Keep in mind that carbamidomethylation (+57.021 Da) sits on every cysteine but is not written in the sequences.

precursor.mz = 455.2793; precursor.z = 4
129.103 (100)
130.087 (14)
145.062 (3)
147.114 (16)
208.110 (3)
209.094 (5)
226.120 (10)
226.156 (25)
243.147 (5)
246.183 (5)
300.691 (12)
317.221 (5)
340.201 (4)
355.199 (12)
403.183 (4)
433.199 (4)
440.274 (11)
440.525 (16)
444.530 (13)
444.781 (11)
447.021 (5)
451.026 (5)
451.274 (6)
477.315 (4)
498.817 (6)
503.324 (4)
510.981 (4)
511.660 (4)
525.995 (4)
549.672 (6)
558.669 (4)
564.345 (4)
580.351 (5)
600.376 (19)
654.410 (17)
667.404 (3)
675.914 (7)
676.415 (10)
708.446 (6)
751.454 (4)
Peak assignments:
147.114 y1
246.183 y2
317.221 y3
503.324 y5
600.376 y6
300.691 y6^2+
498.817 y9^2+
675.914 y12^2+
525.995 y14^3+
243.147 b2
340.201 b3
751.454 b13^2+
129.103 y1-H2O
130.087 y1-NH3
667.404 y12-NH3^2+
226.120 b2-NH3
451.274 b4-NH3
451.026 precursor-NH3^4+
355.199 int(KPE)
580.351 int(PKPEK)
676.415 y12^2+ 13C
What it could be:
1. KNPKPEKPKK(+43.01)PSVAVK [40%]
2. KNPKPEKPK(+43.01)KPSVAVK [25%]
3. KNPKPEK(+43.01)PKKPSVAVK [15%]
4. KNPK(+43.01)PEKPKKPSVAVK [10%]
Species: Trichoplusia ni | Measured neutral mass: 1817.088 Da

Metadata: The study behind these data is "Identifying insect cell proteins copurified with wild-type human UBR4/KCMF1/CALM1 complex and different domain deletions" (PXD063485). The biological material was derived from Trichoplusia ni. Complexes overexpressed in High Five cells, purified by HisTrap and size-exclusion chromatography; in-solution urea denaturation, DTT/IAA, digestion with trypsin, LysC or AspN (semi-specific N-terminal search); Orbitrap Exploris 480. Sample details: strain: High Five cells; material: purified recombinant human UBR4/KCMF1/CALM1 complex with copurified insect proteins; extract: HisTrap affinity and size-exclusion purification. The protease used was trypsin. Acquisition details: instrument Orbitrap Exploris 480, fragmentation HCD.